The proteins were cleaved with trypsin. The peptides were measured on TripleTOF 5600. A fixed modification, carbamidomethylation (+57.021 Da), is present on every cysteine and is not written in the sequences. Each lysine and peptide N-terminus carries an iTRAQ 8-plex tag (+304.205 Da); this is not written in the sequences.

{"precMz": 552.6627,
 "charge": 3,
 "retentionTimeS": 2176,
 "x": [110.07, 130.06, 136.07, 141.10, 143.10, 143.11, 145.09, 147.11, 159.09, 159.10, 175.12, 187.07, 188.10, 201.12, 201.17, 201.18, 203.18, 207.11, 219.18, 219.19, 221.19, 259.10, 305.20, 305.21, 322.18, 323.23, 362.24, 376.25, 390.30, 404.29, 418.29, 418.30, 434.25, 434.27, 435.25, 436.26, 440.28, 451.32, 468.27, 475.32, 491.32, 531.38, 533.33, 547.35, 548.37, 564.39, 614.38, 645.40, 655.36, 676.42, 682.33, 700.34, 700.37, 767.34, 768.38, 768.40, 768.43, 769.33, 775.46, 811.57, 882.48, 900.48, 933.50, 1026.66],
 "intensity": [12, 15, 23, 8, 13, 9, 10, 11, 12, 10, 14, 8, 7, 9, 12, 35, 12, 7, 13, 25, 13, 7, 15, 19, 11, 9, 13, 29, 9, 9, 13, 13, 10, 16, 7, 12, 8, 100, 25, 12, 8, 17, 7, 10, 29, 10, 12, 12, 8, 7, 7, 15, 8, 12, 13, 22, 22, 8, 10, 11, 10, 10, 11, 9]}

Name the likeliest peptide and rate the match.
YWNLLNPK - 90%

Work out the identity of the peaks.
136.07 imm Y, 305.21 cleaved tag, 440.28 a1, 451.32 y1, 468.27 b1, 548.37 y2, 768.40 b3

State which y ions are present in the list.
y1 and y2.